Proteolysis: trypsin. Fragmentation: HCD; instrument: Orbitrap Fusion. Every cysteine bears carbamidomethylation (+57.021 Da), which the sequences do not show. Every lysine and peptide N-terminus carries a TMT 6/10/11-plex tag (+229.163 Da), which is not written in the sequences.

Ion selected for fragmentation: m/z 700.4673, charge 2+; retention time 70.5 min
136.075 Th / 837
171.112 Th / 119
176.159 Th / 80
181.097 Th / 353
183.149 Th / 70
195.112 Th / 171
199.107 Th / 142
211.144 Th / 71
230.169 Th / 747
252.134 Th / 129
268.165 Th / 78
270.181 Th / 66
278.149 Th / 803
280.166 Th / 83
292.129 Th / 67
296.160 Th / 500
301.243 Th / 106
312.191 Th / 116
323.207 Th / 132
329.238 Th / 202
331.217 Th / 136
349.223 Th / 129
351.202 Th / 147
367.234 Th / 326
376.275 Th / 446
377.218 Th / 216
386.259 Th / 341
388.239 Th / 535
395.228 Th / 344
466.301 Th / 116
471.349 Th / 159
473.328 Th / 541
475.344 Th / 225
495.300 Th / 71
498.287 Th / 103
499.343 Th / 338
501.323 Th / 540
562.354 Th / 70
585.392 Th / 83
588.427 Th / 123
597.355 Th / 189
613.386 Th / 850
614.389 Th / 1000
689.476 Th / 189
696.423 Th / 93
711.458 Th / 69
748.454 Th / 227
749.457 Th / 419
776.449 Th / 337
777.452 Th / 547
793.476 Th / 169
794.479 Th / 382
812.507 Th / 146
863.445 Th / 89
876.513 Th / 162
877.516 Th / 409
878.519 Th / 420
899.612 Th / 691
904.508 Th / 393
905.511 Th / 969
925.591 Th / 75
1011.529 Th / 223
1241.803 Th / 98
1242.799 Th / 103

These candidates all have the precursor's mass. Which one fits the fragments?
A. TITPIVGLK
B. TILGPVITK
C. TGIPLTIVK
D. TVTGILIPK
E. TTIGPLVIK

C - TGIPLTIVK.

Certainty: 99%
Peak labels: y_1 = 376.28 | y_2 = 475.34 | y_3 = 588.43 | y_4 = 689.48 | y_6 = 899.61 | b_1 = 331.22 | b_2 = 388.24 | b_3 = 501.32 | b_5 = 711.46 | b_6 = 812.51 | b_7 = 925.59 | a_3 = 473.33 | internal GIP = 268.17 | internal PLT = 312.19 | intact tag = 230.17